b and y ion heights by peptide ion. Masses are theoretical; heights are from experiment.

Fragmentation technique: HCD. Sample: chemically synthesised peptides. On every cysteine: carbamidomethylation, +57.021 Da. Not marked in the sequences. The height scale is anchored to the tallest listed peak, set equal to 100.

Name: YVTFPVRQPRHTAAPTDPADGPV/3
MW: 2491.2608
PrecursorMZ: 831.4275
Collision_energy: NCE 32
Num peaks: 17
215.139 43 y(2)
263.139 3 b(2)
272.160 13 y(3)
364.187 2 b(3)
387.187 2 y(4)
555.277 9 y(6)
777.420 3 b(13)^2+
812.939 13 b(14)^2+
863.477 1 b(7)
911.989 4 b(16)^2+
969.503 100 b(17)^2+
991.536 1 b(8)
1018.029 2 b(18)^2+
1053.548 14 b(19)^2+
1111.061 27 b(20)^2+
1115.572 4 y(21)^2+
1139.572 27 b(21)^2+

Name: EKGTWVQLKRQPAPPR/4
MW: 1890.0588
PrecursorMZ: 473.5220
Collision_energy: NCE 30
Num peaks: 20
175.119 9 y(1)
269.161 4 y(5)^2+
272.172 4 y(2)
354.889 4 y(9)^3+
369.224 36 y(3)
397.575 6 y(10)^3+
411.241 11 y(7)^2+
430.598 13 y(11)^3+
440.262 2 y(4)
475.288 36 y(8)^2+
492.625 21 y(12)^3+
526.307 11 y(13)^3+
531.830 62 y(9)^2+
537.314 13 y(5)
545.314 100 y(14)^3+
588.013 6 y(15)^3+
595.859 100 y(10)^2+
602.293 4 b(5)
645.394 26 y(11)^2+
738.433 11 y(12)^2+

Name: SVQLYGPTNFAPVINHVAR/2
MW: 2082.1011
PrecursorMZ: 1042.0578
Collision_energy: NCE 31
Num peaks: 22
175.119 51 y(1)
187.108 22 b(2)
246.156 13 y(2)
315.166 100 b(3)
345.224 6 y(3)
428.250 38 b(4)
482.283 8 y(4)
591.314 7 b(5)
596.326 20 y(5)
709.410 12 y(6)
718.394 7 y(13)^2+
746.905 11 y(14)^2+
828.436 5 y(15)^2+
976.569 52 y(9)
1123.637 27 y(10)
1178.584 4 b(11)
1237.680 13 y(11)
1338.728 8 y(12)
1435.781 45 y(13)
1492.802 89 y(14)
1655.865 28 y(15)
1768.949 6 y(16)

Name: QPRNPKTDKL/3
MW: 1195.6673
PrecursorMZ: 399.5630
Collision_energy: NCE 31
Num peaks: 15
132.102 100 y(1)
226.119 70 b(2)
260.197 57 y(2)
351.213 17 y(6)^2+
375.224 20 y(3)
382.220 43 b(3)
469.246 52 b(8)^2+
476.271 57 y(4)
496.263 43 b(4)
533.294 72 b(9)^2+
534.812 37 y(9)^2+
593.315 63 b(5)
604.366 20 y(5)
721.410 17 b(6)
937.485 20 b(8)

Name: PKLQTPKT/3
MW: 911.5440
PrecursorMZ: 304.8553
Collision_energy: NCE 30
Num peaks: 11
120.066 35 y(1)
173.110 6 y(3)^2+
226.155 100 b(2)
248.160 26 y(2)
284.676 2 b(5)^2+
339.239 13 b(3)
345.213 37 y(3)
408.253 5 y(7)^2+
446.261 7 y(4)
467.298 4 b(4)
568.345 5 b(5)

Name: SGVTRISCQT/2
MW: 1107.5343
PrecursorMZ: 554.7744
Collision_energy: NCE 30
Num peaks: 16
120.066 47 y(1)
145.061 19 b(2)
244.129 48 b(3)
248.124 31 y(2)
345.177 12 b(4)
351.201 8 b(7)^2+
408.155 26 y(3)
431.216 22 b(8)^2+
495.245 15 b(9)^2+
501.278 54 b(5)
614.362 72 b(6)
701.394 100 b(7)
764.372 20 y(6)
861.425 100 b(8)
865.420 71 y(7)
989.483 45 b(9)

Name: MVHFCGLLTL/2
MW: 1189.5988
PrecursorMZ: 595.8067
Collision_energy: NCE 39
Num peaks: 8
132.102 60 y(1)
233.150 100 y(2)
368.175 100 b(3)
515.244 34 b(4)
675.274 21 b(5)
732.296 81 b(6)
845.380 98 b(7)
958.464 11 b(8)

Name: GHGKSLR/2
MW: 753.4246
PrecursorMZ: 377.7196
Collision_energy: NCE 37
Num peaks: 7
175.119 51 y(1)
195.088 74 b(2)
252.109 5 b(3)
288.203 5 y(2)
349.209 13 y(6)^2+
375.235 11 y(3)
560.352 100 y(5)

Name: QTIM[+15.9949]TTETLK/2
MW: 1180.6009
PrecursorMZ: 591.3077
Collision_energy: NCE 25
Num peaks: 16
147.113 35 y(1)
230.114 30 b(2)
260.197 19 y(2)
343.198 6 b(3)
361.245 30 y(3)
420.213 30 y(7)^2+
476.755 57 y(8)^2+
490.233 3 b(4)
490.287 22 y(4)
527.278 7 y(9)^2+
692.383 100 y(6)
839.418 78 y(7)
922.419 1 b(8)
952.502 49 y(8)
1035.503 2 b(9)
1053.550 9 y(9)

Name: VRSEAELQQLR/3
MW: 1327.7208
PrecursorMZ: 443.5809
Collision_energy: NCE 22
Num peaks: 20
175.119 9 y(1)
208.634 2 y(3)^2+
236.629 1 b(4)^2+
256.177 1 b(2)
272.148 4 b(5)^2+
272.664 8 y(4)^2+
288.203 13 y(2)
329.206 16 y(5)^2+
336.669 15 b(6)^2+
393.211 15 b(7)^2+
416.262 57 y(3)
457.241 3 b(8)^2+
472.251 11 b(4)
521.270 3 b(9)^2+
543.289 30 b(5)
544.320 79 y(4)
657.404 25 y(5)
672.331 100 b(6)
785.415 18 b(7)
913.474 3 b(8)

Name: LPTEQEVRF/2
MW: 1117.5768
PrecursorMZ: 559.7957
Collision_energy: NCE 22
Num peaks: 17
166.086 2 y(1)
211.144 9 b(2)
312.192 3 b(3)
322.187 4 y(2)
421.256 8 y(3)
441.234 5 b(4)
454.727 9 y(7)^2+
477.256 11 b(8)^2+
503.254 100 y(8)^2+
550.298 6 y(4)
569.293 2 b(5)
678.357 12 y(5)
698.336 6 b(6)
797.404 3 b(7)
807.400 8 y(6)
908.447 27 y(7)
1005.500 8 y(8)